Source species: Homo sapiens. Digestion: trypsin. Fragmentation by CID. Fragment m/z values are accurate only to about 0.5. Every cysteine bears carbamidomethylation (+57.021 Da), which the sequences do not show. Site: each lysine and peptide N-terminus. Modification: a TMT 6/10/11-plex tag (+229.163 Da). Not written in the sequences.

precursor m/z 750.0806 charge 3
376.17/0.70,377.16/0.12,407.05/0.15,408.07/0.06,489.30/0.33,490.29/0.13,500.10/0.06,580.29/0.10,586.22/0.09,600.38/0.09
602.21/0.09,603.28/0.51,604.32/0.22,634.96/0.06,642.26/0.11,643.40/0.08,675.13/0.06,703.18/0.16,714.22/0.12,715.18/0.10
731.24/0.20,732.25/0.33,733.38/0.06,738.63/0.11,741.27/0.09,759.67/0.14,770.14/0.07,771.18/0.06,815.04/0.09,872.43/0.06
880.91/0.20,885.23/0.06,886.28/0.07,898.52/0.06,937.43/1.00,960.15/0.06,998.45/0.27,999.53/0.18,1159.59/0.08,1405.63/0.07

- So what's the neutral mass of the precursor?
  It is 2247.220 Da, since (m/z − 1.00728) × 3 gives that value.

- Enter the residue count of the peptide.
  Peptide length = 14 residues.

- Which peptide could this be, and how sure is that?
  #1 LWIQDLCMDLQNLK (0.99)

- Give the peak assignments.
  b13(2+) = 937.43; y1 = 376.17; y3 = 603.28; y2 = 489.30; b6 = 998.45; y3 13C = 604.32; b12(2+) = 880.91; b6 13C = 999.53; b9(2+) = 703.18; b10(2+) = 759.67; y2 13C = 490.29; y1 13C = 377.16; b3 = 642.26; b7(2+) = 580.29; y3-17 = 586.22